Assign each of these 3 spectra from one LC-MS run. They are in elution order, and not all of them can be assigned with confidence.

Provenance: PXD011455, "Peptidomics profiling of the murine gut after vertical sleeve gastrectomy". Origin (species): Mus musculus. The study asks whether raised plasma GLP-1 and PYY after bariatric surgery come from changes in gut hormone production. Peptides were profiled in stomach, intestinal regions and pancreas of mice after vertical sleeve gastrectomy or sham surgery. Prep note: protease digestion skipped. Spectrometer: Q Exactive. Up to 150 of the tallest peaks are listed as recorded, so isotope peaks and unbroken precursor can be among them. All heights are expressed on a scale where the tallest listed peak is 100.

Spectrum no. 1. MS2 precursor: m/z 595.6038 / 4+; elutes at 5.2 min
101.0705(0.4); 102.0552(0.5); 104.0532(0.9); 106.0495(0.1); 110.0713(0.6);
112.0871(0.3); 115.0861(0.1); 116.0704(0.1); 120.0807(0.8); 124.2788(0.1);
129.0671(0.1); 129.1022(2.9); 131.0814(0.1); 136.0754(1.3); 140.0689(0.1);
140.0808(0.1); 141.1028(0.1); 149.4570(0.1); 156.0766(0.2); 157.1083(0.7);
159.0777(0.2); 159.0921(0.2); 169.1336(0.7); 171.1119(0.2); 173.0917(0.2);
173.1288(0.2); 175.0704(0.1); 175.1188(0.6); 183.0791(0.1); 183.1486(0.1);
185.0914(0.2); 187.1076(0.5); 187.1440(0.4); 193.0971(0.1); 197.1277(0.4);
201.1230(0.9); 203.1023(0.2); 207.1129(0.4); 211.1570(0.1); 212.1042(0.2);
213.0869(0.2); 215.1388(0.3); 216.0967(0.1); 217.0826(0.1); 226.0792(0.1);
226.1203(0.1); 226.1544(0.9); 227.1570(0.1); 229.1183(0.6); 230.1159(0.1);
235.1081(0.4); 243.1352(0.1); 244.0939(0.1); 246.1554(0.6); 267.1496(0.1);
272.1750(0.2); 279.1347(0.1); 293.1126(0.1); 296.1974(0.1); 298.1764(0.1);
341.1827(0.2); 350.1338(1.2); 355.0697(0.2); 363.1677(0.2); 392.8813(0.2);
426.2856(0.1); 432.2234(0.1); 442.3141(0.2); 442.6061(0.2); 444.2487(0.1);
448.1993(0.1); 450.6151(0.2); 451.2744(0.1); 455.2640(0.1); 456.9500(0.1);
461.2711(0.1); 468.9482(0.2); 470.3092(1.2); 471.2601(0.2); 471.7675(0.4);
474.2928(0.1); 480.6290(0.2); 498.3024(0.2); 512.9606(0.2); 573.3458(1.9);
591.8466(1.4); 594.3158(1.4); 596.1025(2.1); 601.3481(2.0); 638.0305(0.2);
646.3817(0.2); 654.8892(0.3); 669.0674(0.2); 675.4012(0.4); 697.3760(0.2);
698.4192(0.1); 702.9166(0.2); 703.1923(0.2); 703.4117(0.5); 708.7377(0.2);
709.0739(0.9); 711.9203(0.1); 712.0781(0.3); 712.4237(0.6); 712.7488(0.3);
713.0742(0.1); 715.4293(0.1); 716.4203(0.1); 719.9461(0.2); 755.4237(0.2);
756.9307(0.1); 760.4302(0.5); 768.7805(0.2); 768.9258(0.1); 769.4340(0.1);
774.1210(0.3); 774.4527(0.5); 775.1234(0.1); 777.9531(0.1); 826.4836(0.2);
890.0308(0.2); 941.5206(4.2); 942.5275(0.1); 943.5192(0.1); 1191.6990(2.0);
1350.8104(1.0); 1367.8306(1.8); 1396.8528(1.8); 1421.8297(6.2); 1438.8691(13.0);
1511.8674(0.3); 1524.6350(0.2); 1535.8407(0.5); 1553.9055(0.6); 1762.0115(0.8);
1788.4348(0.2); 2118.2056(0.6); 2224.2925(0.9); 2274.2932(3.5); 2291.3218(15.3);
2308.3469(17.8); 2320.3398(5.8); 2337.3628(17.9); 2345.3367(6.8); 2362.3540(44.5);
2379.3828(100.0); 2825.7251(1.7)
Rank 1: RVTIMPKDIQLARRIRGERA
Confidence: low, 60%
Neutral mass: 2378.386 Da
Annotated peaks: 101.07 = Q immonium | 102.06 = E immonium | 104.05 = M immonium | 112.09 = R-NH3 immonium | 120.08 = b2-NH3++ | 246.16 = y2 | 432.22 = y4 | 442.31 = a4 | 442.61 = y11+++ | 470.31 = b4 | 471.26 = b8++ | 498.30 = y8-H2O++ | 601.35 = b5 | 654.89 = y11-NH3++ | 669.07 = b17+++ | 708.74 = y18+++ | 712.08 = b18+++ | 719.95 = y12++ | 890.03 = y15++ | 941.52 = b8 | 942.53 = b8 isotope | 1421.83 = y12-NH3 | 1438.87 = y12 | 1553.91 = y13 | 1762.01 = y15-NH3 | 2379.38 = prec

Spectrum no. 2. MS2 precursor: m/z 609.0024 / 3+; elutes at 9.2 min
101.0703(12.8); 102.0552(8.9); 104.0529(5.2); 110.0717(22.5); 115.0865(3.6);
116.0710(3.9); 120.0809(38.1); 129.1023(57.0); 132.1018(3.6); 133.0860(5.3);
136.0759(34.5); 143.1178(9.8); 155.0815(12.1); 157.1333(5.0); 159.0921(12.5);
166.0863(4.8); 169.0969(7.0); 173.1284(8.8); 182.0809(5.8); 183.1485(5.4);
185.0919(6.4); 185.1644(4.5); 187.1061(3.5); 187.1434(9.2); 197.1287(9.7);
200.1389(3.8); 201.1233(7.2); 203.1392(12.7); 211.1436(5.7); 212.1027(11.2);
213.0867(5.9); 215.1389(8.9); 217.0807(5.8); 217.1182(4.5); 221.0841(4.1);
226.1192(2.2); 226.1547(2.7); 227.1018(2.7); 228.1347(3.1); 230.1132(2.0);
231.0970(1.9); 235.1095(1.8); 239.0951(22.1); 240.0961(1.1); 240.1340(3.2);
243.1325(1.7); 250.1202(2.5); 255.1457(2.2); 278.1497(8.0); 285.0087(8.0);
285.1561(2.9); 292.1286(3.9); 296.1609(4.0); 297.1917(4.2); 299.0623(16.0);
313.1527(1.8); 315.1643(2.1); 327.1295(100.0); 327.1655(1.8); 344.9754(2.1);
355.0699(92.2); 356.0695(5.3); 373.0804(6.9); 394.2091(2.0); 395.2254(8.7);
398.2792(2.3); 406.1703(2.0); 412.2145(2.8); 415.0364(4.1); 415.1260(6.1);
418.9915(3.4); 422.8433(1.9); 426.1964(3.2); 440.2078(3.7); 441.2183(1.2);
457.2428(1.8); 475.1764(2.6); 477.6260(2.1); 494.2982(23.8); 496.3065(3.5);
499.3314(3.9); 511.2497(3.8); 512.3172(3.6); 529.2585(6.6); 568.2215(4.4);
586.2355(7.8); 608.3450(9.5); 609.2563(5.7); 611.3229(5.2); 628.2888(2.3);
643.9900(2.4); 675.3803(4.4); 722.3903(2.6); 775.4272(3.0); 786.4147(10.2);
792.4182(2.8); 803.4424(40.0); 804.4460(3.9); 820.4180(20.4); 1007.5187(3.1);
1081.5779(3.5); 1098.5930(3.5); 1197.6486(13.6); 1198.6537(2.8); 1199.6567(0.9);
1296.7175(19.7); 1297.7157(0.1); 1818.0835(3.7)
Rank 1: KVGINYQPPTVVPGGDLA
Confidence: high, 90%
PTMs: none
Mass error: +4.0 ppm
Neutral mass: 1823.985 Da
Annotated peaks: 101.07 = Q immonium | 136.08 = Y immonium | 203.14 = y2 | 211.14 = b2-NH3 | 398.28 = b4 | 494.30 = b5-H2O | 511.25 = y6-H2O | 512.32 = b5 | 529.26 = y6 | 675.38 = b6 | 786.41 = b7-NH3 | 803.44 = b7 | 804.45 = b7 isotope | 1081.58 = b10-NH3 | 1098.59 = b10 | 1197.65 = b11 | 1198.65 = b11 isotope | 1199.66 = b11 2nd isotope | 1296.72 = b12 | 1297.72 = b12 isotope

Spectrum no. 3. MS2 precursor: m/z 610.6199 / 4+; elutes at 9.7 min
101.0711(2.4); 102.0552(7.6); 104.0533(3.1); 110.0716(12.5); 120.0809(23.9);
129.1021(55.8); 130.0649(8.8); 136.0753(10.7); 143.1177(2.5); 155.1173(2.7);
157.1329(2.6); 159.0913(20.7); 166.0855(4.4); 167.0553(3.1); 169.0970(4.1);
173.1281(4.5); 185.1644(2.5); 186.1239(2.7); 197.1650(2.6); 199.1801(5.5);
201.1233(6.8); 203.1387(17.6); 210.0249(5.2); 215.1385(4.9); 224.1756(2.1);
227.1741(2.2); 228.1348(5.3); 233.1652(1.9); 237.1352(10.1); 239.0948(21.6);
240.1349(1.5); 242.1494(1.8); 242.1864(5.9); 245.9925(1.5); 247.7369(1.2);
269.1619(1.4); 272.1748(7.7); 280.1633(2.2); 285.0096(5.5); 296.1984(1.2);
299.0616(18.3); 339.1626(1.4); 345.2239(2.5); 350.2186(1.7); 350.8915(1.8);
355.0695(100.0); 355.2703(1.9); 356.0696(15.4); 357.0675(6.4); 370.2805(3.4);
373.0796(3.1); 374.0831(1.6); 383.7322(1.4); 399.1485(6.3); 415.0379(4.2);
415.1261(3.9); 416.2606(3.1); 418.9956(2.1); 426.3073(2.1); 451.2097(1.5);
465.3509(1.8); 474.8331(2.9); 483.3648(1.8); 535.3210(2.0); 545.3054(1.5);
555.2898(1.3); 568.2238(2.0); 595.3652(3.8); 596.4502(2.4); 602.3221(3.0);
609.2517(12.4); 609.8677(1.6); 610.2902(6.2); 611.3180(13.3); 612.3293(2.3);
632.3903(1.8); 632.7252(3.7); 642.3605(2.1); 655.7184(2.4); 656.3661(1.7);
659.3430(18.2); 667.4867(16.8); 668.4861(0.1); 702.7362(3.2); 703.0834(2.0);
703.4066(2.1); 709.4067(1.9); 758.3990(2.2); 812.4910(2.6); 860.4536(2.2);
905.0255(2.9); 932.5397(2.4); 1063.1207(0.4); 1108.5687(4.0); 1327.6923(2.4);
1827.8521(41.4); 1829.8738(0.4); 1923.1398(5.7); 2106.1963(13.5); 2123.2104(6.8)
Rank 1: KIKIIAPPERKYSVWIGGSILA
Confidence: high, 90%
PTMs: none
Mass error: +3.7 ppm
Neutral mass: 2438.450 Da
Annotated peaks: 102.06 = E immonium | 136.08 = Y immonium | 159.09 = W immonium | 203.14 = y2 | 224.18 = b2-H2O | 242.19 = b2 | 370.28 = b3 | 465.35 = b4-H2O | 483.36 = b4 | 596.45 = b5 | 667.49 = b6 | 668.49 = b6 isotope | 812.49 = b14++ | 1923.14 = b16